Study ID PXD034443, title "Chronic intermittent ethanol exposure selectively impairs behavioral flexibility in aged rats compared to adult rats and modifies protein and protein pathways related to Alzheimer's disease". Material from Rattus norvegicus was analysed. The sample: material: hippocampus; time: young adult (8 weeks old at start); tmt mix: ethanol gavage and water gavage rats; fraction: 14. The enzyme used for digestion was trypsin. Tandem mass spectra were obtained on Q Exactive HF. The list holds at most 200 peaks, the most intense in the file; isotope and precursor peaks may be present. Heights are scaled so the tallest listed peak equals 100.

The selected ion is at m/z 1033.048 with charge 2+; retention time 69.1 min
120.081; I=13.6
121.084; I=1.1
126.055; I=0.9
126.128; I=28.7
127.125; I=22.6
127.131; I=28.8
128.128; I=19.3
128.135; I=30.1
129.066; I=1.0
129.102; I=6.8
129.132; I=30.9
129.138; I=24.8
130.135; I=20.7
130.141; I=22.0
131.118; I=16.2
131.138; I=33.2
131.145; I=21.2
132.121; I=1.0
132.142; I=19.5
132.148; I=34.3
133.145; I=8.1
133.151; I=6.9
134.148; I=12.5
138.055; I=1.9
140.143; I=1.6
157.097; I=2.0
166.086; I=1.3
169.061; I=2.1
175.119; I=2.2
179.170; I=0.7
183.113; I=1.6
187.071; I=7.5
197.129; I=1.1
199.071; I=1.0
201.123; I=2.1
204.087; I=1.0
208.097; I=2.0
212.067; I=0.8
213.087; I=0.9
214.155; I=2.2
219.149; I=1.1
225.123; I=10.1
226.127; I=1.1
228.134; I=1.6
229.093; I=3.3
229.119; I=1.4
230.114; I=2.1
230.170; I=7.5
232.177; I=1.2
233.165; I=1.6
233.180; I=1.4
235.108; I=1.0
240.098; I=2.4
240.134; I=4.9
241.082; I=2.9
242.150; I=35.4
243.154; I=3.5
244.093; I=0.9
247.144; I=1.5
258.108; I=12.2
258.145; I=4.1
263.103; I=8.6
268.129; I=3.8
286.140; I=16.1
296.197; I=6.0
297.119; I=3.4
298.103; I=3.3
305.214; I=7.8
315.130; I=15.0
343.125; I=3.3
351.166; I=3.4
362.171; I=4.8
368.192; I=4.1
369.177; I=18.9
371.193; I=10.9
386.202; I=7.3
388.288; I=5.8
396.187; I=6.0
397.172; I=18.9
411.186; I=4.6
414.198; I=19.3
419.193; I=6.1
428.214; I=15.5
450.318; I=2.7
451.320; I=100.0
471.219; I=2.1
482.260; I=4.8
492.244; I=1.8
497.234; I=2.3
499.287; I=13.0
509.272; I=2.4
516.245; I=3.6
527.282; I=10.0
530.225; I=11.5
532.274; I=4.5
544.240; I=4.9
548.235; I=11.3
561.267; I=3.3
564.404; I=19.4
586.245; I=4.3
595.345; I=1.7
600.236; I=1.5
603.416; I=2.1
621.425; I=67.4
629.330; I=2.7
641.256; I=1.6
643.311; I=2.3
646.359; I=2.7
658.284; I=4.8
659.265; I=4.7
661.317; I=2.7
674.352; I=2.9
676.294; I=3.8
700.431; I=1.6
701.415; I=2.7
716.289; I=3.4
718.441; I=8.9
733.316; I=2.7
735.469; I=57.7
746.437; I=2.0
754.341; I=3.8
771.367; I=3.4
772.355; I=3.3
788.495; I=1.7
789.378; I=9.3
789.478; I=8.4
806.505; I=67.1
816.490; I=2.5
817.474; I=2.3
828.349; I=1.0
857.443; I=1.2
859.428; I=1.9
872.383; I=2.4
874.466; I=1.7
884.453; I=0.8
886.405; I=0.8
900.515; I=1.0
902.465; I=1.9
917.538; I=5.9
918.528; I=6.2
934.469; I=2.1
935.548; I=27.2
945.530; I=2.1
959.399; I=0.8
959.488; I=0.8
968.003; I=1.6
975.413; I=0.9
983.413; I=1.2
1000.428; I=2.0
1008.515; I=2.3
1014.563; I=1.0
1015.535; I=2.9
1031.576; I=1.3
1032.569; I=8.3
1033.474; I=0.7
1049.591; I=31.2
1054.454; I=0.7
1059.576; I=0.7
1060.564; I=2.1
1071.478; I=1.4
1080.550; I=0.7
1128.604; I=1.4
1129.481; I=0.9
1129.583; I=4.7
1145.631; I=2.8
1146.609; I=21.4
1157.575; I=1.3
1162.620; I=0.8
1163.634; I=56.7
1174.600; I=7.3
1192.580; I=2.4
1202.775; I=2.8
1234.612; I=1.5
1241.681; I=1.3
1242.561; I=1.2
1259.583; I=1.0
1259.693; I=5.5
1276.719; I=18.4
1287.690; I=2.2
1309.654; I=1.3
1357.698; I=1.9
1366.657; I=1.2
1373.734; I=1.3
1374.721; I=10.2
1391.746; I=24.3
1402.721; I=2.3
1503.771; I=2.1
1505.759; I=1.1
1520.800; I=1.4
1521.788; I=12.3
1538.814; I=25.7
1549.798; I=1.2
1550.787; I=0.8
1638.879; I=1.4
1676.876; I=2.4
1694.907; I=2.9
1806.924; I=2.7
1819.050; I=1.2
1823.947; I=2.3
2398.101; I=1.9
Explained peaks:
451.320	y1 +K(+304.21)
564.404	y2 +I
621.425	y3 +G
735.469	y4 +N
806.505	y5 +A
935.548	y6 +E
1049.591	y7 +N
1163.634	y8 +N
1276.719	y9 +I
1391.746	y10 +D
1538.814	y11 +F
1694.907	y13 +GV
1823.947	y14 +E
242.150	b2 +IQ
371.193	b3 +E
428.214	b4 +G
527.282	b5 +V
674.352	b6 +F
789.378	b7 +D
902.465	b8 +I
1259.583	b11 +NNE
603.416	y3-18
718.441	y4-17
789.478	y5-17
917.538	y6-18
918.528	y6-17
1145.631	y8-18
1146.609	y8-17
1259.693	y9-17
1373.734	y10-18
1374.721	y10-17
1520.800	y11-18
1521.788	y11-17
1806.924	y14-17
225.123	b2-17
411.186	b4-17
509.272	b5-18
771.367	b7-18
772.355	b7-17
884.453	b8-18
1242.561	b11-17
214.155	a2
499.287	a5
646.359	a6
874.466	a8
129.102	internal-GV-28
157.097	internal-GV
169.061	internal-EG-18
187.071	internal-EG
201.123	internal-DI-28
219.149	internal-VF-28
228.134	internal-IN
229.093	internal-NN
229.119	internal-DI
230.114	internal-QE-28
235.108	internal-FD-28
240.098	internal-QE-18
244.093	internal-NE
247.144	internal-VF
258.108	internal-QE
263.103	internal-FD
268.129	internal-EGV-18
286.140	internal-EGV
297.119	internal-QEG-18
315.130	internal-QEG
362.171	internal-VFD
414.198	internal-QEGV
419.193	internal-GVFD
471.219	internal-INNE
120.081	immonium F
305.214	intact tag
126.128	tag reporter
127.125	tag reporter
127.131	tag reporter
128.128	tag reporter
128.135	tag reporter
129.132	tag reporter
129.138	tag reporter
130.135	tag reporter
130.141	tag reporter
131.138	tag reporter
131.145	tag reporter
132.142	tag reporter
132.148	tag reporter
133.145	tag reporter
133.151	tag reporter
134.148	tag reporter
121.084	immonium F iso1
226.127	b2-17 iso1
243.154	b2 iso1
Best match: IQEGVFDINNEANGIK(+304.21), 99%
Modifications: a TMTpro tag on K16
Monoisotopic mass: 2064.0812 Da
Intensity explained: 79%
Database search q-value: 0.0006
Order not fixed by the main ion series: I1-Q2